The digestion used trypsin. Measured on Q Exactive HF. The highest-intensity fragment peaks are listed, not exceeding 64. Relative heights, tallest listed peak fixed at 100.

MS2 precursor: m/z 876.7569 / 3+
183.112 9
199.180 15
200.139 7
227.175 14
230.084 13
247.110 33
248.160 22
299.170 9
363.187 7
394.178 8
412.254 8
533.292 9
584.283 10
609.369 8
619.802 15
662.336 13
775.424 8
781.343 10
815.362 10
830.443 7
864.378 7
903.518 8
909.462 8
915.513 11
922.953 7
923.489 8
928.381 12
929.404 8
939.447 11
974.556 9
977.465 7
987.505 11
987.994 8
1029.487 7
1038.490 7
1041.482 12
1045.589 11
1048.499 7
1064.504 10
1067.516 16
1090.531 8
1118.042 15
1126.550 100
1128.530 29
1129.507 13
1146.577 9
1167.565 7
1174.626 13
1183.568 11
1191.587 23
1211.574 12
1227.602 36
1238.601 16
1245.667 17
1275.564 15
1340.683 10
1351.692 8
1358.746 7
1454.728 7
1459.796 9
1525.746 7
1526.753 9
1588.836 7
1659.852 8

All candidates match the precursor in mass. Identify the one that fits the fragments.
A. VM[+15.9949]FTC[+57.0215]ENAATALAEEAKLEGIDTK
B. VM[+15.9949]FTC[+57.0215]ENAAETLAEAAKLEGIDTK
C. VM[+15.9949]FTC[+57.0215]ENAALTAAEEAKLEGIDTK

B.

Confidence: 0.99
Peak assignments: b2 = 247.110 | y22 2+ = 1191.587 | y2 = 248.160 | y12 = 1245.667 | y20 2+ = 1067.516 | y21 2+ = 1118.042 | y6 = 662.336 | y11 = 1174.626 | y19 2+ = 987.505 | y10 = 1045.589 | y5 = 533.292 | y14 = 1459.796 | y9 = 974.556 | b2-CH4SO = 183.112 | y7 = 775.424 | y8 = 903.518 | b3 = 394.178 | b19 2+ = 1048.499 | y15 = 1588.836 | y13 = 1358.746 | y3 = 363.187 | y16 2+ = 830.443
Probable second peptide in the scan: LLANLTPTLSYDQFR/2 at m/z 876.47, with b2 = 227.175 | b4 = 412.254 | y6 = 815.362 | y9 = 1126.550 | y10 = 1227.602 | y11 = 1340.683 | y12 = 1454.728